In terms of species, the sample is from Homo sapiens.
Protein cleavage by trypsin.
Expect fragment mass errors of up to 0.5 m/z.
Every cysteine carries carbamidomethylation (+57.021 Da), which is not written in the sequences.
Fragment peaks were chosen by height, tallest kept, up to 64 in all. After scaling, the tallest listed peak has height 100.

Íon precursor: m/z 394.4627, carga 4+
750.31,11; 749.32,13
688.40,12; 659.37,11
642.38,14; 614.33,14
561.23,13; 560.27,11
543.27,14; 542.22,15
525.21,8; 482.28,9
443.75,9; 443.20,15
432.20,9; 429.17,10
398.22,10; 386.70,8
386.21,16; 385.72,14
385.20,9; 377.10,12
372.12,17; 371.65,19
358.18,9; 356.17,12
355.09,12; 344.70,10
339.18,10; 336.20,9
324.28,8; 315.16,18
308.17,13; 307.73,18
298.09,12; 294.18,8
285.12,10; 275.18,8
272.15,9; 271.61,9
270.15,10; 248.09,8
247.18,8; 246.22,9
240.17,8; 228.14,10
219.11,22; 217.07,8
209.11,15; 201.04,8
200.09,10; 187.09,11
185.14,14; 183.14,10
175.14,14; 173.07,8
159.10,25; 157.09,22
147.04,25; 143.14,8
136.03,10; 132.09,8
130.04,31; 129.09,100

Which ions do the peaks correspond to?
- 147.04: y1 +K
- 614.33: y6
- 336.20: y7^2+ +G
- 285.12: b2 +RQ
- 143.14: b2^2+
- 542.22: b4 +EK
- 386.21: a3
- 129.09: a1 or y1-18
- 443.75: y10^2+ or b8-18^2+

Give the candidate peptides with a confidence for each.
1) RQEKFGTGGAAVPEK - 99%

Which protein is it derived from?
Elongin-A (ELOA, Q14241), residues 679 to 693.